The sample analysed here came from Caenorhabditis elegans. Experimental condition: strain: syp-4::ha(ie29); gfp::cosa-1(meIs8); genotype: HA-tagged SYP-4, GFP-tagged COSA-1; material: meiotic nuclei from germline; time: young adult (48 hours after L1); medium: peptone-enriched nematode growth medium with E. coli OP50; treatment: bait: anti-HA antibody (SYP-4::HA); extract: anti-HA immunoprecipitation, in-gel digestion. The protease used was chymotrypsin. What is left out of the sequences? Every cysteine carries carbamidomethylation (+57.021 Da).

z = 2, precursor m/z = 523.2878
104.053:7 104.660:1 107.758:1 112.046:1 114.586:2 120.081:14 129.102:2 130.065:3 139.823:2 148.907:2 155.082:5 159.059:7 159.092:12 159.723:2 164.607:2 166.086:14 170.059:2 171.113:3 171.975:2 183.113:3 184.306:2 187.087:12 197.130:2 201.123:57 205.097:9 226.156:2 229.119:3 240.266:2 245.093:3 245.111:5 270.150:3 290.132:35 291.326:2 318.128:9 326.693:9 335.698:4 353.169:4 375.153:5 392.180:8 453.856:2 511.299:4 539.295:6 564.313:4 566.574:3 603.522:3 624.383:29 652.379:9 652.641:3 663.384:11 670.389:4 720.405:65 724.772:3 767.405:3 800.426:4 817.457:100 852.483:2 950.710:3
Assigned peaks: immonium F 120.081, int(PG) 155.082, y1 166.086, a2 201.123, b2 229.119, int(PGVRE) 539.295, y4 564.313, int(PGVREL) 652.379, y5 663.384, y6 720.405, b7 767.405, y7-NH3 800.426, y7 817.457
Shortlist: {"DLPGVRELF": 0.99}
PTMs: none
Elemental formula: C48H76N12O14
Explained intensity: 56%
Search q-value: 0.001
Species: Caenorhabditis elegans
Specificity: one end was not made by the enzyme